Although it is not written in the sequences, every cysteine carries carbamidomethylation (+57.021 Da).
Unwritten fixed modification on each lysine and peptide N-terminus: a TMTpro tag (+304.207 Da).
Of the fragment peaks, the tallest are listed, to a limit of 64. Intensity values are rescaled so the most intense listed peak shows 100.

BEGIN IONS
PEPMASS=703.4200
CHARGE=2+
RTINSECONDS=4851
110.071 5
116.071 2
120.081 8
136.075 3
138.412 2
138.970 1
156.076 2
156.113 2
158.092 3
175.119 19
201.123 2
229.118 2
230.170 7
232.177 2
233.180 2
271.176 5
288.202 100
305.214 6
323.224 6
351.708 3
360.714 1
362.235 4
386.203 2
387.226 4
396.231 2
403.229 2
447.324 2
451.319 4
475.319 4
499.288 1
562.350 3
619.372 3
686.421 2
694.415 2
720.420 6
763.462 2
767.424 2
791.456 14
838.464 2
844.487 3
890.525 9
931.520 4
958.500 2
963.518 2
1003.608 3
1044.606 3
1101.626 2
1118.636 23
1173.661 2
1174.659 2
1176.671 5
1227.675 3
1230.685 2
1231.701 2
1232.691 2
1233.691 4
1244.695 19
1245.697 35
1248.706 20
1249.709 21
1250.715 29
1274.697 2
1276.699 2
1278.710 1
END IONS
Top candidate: GLSGTAVLDLR (99%)
Mods: only the fixed ones; Chemical formula: C55[13C]7H109N15[15N]2O19; Intensity explained: 51%; Species: Homo sapiens; Measured neutral mass: 1404.825 Da
Explained peaks: 288.202 [y2], 1118.636 [b9], 175.119 [y1], 791.456 [b6], 890.525 [b7], 305.214 [tag ion], 720.420 [b5], 271.176 [y2-NH3], 362.235 [b1], 931.520 [y9], 475.319 [b2], 1044.606 [y10], 158.092 [y1-NH3], 562.350 [b3], 1003.608 [b8], 619.372 [b4], 844.487 [y8], 447.324 [a2], 763.462 [a6], 403.229 [y3], 694.415 [precursor-H2O(2+)], 201.123 [LS internal], 686.421 [y6], 386.203 [y3-NH3], 229.118 [LD internal], 499.288 [y4-NH3]

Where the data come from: Taxonomy: Homo sapiens. The peptides come from proteins digested with trypsin. Precursors were fragmented using HCD; instrument: Orbitrap Exploris 480.